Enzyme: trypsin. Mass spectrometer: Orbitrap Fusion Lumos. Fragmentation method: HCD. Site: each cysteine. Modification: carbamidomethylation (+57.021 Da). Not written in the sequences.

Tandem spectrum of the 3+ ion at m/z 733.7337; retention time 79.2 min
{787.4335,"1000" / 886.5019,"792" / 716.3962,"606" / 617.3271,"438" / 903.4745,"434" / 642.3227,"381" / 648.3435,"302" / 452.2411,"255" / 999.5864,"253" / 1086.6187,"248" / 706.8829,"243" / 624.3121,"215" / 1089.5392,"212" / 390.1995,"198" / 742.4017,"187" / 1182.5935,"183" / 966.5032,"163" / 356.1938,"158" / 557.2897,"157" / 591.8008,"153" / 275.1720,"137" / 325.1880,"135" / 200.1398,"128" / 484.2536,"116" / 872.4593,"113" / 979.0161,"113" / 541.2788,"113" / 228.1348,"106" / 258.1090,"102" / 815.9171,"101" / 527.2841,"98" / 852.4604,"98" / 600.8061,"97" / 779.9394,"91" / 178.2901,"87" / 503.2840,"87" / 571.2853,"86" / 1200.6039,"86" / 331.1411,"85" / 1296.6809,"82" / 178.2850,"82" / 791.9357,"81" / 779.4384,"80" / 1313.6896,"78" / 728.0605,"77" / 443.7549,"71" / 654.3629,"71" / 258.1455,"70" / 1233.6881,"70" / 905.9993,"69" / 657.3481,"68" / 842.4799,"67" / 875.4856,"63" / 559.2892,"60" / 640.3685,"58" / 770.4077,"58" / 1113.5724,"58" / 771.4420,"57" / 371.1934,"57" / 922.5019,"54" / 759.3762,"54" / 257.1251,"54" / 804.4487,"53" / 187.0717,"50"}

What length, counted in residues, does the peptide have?
20 residues.

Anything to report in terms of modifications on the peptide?
No modifications to list.

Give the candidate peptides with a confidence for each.
NLQQSAPINFSLVAVNLDQK
Match probability: 0.99

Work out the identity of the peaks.
y7 (787.43); y8 (886.50); y6 (716.40); y5 (617.33); b6 (642.32); y9 (999.59); y10 (1086.62); b6-H2O (624.31); y3 (390.20); b11-H2O (1182.59); b9 (966.50); b3 (356.19); y2 (275.17); int PIN (325.19); a2 (200.14); b4 (484.25); b2 (228.13); b8 (852.46); y14(2+) M+1 (779.94); y4 (503.28); b5 (571.29); b11 (1200.60); y14(2+) (779.44); b12 (1313.69); precursor-NH3(3+) (728.06); y8(2+) (443.75); y2-NH3 (258.15); y11 (1233.69); int PINFS (559.29); y7-NH3 (770.41); b10 (1113.57); y17(2+) (922.50); int QQ (257.13)
Looks chimeric with: GEAIGVIAAQSIGEPGTQLTMR, 3+, precursor 733.72. Ions: b2 (187.07); b3 (258.11); b4 (371.19); b6 (527.28); b7 (640.37); y8 (903.47); y10 (1089.54); b14 (1296.68)